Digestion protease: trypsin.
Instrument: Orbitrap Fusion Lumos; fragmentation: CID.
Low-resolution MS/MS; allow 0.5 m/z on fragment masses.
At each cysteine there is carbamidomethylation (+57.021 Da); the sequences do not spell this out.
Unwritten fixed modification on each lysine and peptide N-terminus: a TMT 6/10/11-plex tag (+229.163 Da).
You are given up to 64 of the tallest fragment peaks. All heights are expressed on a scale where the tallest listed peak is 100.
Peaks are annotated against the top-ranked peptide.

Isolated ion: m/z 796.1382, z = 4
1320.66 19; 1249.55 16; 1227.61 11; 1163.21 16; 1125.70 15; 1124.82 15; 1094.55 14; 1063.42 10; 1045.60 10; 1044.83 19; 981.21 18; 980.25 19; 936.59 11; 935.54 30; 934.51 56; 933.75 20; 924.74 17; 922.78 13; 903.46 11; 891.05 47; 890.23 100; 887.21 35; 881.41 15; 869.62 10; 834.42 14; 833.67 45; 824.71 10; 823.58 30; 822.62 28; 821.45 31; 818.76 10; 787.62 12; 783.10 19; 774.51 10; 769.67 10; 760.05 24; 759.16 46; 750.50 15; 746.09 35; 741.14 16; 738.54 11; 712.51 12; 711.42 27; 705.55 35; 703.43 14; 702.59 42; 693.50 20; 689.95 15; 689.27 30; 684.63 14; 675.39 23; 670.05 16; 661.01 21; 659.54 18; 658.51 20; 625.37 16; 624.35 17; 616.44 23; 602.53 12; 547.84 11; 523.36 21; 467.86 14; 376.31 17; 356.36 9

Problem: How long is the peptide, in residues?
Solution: 23 amino acid residues.

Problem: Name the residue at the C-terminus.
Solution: Lysine, written K.

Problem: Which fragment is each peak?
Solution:
376.31,y1 +K
523.36,y2 +M[+15.9949]
624.35,y3 +T
711.42,y4 +S
356.36,y4^2
602.53,y8^2
702.59,y10^2 +SL
759.16,y11^2 +L
887.21,y13^2 +QQ
922.78,y14^2 +A
980.25,y15^2 +D
1044.83,y16^2 +E
1124.82,y17^2 +C
658.51,b4
821.45,b5 +Y
934.51,b6 +L
1094.55,b7 +C
705.55,b10^2 +EDA
769.67,b11^2 +Q
833.67,b12^2 +Q
890.23,b13^2 +L
933.75,b14^2 +S
712.51,y4 M+1
935.54,b6 M+1

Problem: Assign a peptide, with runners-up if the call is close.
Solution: ELADYLCEDAQQLSLEDTFSTM[+15.9949]K, high

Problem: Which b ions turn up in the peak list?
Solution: b4, b5, b6, b7, b10, b11, b12, b13 and b14.

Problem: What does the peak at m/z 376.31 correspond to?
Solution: The ion y1 accounts for m/z 376.31: the last residue (K), charge 1+.

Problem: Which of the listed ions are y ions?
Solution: y1, y2, y3, y4, y8, y10, y11, y13, y14, y15, y16 and y17.